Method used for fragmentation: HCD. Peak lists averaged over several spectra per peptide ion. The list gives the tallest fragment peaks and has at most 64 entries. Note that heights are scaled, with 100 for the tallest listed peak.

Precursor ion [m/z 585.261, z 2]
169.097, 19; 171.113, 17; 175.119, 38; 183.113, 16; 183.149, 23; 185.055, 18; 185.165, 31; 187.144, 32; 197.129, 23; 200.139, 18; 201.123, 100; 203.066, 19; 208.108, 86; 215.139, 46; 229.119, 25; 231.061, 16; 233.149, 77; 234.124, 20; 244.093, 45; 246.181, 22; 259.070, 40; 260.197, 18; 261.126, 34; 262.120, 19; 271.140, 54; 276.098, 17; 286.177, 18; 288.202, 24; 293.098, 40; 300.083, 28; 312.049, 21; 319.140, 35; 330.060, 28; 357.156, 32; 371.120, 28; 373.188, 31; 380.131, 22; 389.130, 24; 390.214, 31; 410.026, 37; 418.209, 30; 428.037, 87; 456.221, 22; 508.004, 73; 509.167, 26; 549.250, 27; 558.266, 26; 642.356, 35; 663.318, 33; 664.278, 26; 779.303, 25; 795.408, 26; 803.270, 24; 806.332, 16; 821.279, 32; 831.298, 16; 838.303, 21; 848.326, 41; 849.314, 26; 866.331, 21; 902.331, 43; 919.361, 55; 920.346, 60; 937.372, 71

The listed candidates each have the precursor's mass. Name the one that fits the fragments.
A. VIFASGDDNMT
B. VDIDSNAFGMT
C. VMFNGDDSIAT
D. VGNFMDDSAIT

VGNFMDDSAIT, labeled D.

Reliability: very high, 99%
Marked peaks: 215.139 is y2-18, 233.149 is y2, 271.140 is b3, 286.177 is y3-18, 319.140 is internal GNF, 389.130 is internal DDSA, 390.214 is a4, 418.209 is b4, 509.167 is internal FMDD, 549.250 is b5, 664.278 is b6, 779.303 is b7, 848.326 is b8-18, 849.314 is b8-17, 866.331 is b8, 919.361 is b9-18, 920.346 is b9-17, 937.372 is b9